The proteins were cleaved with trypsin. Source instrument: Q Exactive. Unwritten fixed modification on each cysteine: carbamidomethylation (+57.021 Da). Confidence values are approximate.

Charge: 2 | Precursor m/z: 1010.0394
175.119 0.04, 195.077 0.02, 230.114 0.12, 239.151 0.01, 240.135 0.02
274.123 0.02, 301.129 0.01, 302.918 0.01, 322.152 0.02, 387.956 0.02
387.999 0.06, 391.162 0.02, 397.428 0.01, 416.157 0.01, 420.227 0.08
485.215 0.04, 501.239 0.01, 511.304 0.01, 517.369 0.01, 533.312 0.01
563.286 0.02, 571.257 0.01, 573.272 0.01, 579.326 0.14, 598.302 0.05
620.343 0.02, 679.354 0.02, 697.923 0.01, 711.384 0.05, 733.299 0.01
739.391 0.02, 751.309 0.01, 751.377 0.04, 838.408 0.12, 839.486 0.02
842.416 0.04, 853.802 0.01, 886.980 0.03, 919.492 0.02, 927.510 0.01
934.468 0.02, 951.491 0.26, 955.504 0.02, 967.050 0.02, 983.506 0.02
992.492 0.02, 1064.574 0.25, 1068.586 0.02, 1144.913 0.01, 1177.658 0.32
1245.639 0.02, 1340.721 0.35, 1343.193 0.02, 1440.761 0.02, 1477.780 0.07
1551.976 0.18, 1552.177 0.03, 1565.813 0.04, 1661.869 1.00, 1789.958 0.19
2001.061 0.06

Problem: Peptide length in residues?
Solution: 17 residues.

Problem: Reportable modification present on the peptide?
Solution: Negative.

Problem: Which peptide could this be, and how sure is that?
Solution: TQKPSHYLILSGDQLYR (prob. 99%)

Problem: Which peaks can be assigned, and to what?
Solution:
y1	175.12
y4	579.33
y6	751.38
y7	838.41
y8	951.49
y9	1064.57
y10	1177.66
y11	1340.72
y12	1477.78
y12²⁺	739.39
y14	1661.87
y15	1789.96
b2	230.11
b6	679.35
b7	842.42
b8	955.50
b9	1068.59
b13	1440.76
y8-NH3	934.47
a8	927.51
HY internal	301.13
PSH internal	322.15
PSHY internal	485.22
PSHYL internal	598.30
PSHYLI internal	711.38

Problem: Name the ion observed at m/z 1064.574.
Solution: m/z 1064.574 corresponds to y9, i.e. the last 9 residues (ILSGDQLYR), charge 1+.

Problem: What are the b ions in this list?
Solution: b2, b6, b7, b8, b9 and b13.

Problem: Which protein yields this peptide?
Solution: Glucose-1-phosphate adenylyltransferase (FUT82_15970, A0AAE6IW74, Treponema phagedenis), residues 113 to 129 (other genes whose proteins hold it: 1).

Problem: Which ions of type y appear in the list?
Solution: y1, y4, y6, y7, y8, y9, y10, y11, y12, y14 and y15.